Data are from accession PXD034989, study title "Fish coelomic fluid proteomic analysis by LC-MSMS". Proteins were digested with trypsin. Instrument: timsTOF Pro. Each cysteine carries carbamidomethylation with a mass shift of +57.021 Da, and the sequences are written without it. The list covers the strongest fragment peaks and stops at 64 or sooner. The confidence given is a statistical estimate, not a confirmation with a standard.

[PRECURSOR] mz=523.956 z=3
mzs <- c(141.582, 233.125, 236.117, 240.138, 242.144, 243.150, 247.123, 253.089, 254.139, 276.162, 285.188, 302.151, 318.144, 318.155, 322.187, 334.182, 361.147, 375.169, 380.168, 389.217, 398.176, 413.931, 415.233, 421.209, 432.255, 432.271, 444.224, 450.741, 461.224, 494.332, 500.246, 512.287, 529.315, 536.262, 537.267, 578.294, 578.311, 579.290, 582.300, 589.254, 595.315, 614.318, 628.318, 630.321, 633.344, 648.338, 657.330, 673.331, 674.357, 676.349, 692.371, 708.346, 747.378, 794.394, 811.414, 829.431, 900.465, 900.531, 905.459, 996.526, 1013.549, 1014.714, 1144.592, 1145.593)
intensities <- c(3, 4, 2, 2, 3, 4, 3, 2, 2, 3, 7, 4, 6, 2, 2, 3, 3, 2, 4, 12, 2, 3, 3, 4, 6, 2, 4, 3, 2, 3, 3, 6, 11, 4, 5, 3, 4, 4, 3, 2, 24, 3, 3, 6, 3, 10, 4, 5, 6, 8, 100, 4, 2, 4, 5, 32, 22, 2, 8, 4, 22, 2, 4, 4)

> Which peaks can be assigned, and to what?
276.162 → y_2 +TR
432.255 → y_4 +GV
595.315 → y_5 +Y
692.371 → y_6 +P
829.431 → y_7 +H
900.465 → y_8 +A
450.741 → y_8 2+
1013.549 → y_9 +L
1144.592 → y_10 +M
415.233 → y_4-NH3
578.294 → y_5-NH3
674.357 → y_6-H2O
811.414 → y_7-H2O
996.526 → y_9-NH3
302.151 → int(GLM)
318.144 → int(PYG)
322.187 → int(LAH)
421.209 → int(YGVT)
1145.593 → y_10 iso1

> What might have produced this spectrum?
IAAGLMLAHPYGVTR
Chance of being right: 99%

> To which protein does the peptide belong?
Alpha-amylase (A0A8C1WXR1, Cyprinus carpio), residues 376 to 390; it is shared, with other genes numbering 1.